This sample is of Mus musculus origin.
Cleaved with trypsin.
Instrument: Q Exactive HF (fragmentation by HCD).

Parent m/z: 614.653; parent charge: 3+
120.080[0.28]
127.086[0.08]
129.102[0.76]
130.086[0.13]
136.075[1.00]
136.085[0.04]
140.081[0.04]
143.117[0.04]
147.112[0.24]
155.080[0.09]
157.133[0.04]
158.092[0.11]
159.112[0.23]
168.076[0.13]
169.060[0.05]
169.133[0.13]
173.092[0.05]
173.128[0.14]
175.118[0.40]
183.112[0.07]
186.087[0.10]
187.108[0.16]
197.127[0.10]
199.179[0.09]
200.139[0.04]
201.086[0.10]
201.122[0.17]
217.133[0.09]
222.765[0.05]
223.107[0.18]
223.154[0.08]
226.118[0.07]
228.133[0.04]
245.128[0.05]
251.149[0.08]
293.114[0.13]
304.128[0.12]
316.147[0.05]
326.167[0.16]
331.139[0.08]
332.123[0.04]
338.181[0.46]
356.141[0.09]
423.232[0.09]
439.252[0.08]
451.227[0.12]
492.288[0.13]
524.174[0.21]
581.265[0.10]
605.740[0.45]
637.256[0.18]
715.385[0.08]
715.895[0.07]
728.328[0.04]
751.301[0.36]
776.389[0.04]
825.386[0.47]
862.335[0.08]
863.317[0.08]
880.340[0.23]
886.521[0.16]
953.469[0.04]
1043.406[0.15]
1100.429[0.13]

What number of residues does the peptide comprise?
A total of 15 residues.

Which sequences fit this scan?
AELHPVELKPFQDYR - 0.99

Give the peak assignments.
Imm-F at 120.080, Imm-Y at 136.075, y1-NH3 at 158.092, a2 at 173.092, y1 at 175.118, b2 at 201.086, b4++ at 226.118, internal PVE at 326.167, y2 at 338.181, a4 at 423.232, internal PVEL at 439.252, b4 at 451.227, y4 at 581.265, y5 at 728.328, b7 at 776.389, y6 at 825.386

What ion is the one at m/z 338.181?
The peak at m/z 338.181 is the ion y2, which here means the last 2 residues (YR), charge 1+.

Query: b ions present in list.
b2, b4 and b7.

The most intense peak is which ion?
That's Imm-Y at m/z 136.075, in other words the immonium ion of tyrosine.